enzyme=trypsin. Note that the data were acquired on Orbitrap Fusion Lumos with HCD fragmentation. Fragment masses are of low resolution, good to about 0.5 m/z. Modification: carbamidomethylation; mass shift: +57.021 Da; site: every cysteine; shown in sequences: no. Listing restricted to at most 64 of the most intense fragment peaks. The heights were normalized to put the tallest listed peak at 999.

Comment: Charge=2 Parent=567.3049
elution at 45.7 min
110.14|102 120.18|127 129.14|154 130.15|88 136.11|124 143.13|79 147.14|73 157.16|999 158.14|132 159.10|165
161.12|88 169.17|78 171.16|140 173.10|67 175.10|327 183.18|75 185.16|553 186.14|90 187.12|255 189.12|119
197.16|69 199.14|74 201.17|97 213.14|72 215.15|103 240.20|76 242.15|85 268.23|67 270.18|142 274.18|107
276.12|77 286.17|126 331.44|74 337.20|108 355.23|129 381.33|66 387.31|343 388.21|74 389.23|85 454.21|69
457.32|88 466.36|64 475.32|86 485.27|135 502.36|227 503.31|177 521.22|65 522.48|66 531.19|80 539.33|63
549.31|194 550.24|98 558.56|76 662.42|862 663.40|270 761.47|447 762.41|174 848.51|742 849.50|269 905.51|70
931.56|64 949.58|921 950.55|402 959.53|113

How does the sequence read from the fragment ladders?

Since the precursor at m/z 567.3049 has charge 2+, its neutral mass is 1132.595 Da.

Reading the y ions from the C-terminus, with water plus a proton (19.018) as the start:
y1 175.10: +156.08 = R
y2 274.18: +99.08 = V
y3 387.31: +113.13 = L/I
y4 502.36: +115.05 = D
y5 662.42: +160.06 = C(+57.02)
y6 761.47: +99.05 = V
y7 848.51: +87.04 = S
y8 949.58: +101.07 = T
From the final y ion to the full peptide (MH+): 184.02 = a gap (could be A + L/I, or P + S, in either order)

b ions in order from the N-terminus, measured from a proton (1.007):
b2 185.16: +184.15 = a gap (could be A + L/I, or P + S, in either order)
b3 286.17: +101.01 = T
b? 959.53: +673.36 = a gap, not read here
What is left from the last b ion to MH+ less water: 156.06 = R

From these steps alone: [184.15 Da]TSVCDLVR. L stands for leucine or isoleucine, which have the same mass.

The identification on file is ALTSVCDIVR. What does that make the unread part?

AL weighs 184.121, for the gap of 184.15.
Total: 1132.591 Da calculated, 1132.595 Da from the precursor.

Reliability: 0.99
Explained peaks: a2 (157.16), y1 (175.10), b2 (185.16), b3-H2O (268.23), y2 (274.18), b3 (286.17), b4-H2O (355.23), y6^2+ (381.33), y3 (387.31), y3 isotope (388.21), b5-H2O (454.21), y8-H2O^2+ (466.36), y8^2+ (475.32), y4-NH3 (485.27), y4 (502.36), p-H2O^2+ (558.56), y5 (662.42), y5 isotope (663.40), y6 (761.47), y6 isotope (762.41), y7 (848.51), y7 isotope (849.50), y8 (949.58), y8 isotope (950.55), b9 (959.53)